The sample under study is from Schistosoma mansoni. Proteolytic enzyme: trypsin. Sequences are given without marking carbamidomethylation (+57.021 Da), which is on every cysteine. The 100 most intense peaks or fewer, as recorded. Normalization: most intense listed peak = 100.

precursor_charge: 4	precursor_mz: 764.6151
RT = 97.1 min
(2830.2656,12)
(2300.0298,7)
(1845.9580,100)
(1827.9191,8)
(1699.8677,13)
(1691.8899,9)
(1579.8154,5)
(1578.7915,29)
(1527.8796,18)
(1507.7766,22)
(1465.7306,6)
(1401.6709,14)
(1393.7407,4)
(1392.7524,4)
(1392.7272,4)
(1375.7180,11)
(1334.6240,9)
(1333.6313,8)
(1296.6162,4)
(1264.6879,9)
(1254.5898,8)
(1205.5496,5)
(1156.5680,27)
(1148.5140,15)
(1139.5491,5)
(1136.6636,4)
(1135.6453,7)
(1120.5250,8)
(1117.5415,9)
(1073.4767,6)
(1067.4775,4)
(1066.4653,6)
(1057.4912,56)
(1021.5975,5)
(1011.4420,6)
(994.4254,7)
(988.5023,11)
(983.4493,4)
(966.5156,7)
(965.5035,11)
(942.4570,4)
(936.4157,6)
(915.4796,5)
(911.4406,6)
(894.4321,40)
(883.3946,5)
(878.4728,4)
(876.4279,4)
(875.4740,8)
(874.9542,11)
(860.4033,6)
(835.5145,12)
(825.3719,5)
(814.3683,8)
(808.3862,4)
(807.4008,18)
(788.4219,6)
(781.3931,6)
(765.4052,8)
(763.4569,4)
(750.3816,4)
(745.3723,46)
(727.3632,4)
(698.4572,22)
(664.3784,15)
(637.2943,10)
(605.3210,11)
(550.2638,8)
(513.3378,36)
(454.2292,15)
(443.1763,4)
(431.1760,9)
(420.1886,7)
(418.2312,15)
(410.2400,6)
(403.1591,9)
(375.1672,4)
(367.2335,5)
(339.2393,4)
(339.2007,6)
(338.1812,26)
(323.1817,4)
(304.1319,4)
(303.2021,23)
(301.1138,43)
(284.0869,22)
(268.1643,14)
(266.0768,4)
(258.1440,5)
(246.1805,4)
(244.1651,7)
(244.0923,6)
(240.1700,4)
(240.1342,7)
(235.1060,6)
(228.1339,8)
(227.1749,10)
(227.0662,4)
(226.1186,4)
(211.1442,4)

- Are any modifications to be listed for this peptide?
  Yes, as follows: deamidation on N24.

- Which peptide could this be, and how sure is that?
    LLSLDDVGNKEDEPEFHEKDPTEN[Deamidated]GVK (firm, 99%)

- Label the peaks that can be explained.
  246.1805 -> y2+ | 303.2021 -> y3+ | 418.2312 -> y4+ | 745.3723 -> y7+ | 860.4033 -> y8+ | 988.5023 -> y9+ | 1117.5415 -> y10+ | 1254.5898 -> y11+ | 1401.6709 -> y12+ | 814.3683 -> y14++ | 936.4157 -> y16++ | 2300.0298 -> y20+ | 227.1749 -> b2+ | 727.3632 -> y7-H2O+ | 550.2638 -> y10-H2O++

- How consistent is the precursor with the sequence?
  We calculate m/z 764.6149, so the error is +0.2 ppm.

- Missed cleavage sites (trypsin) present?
  Uncut after K10 and K19; total 2.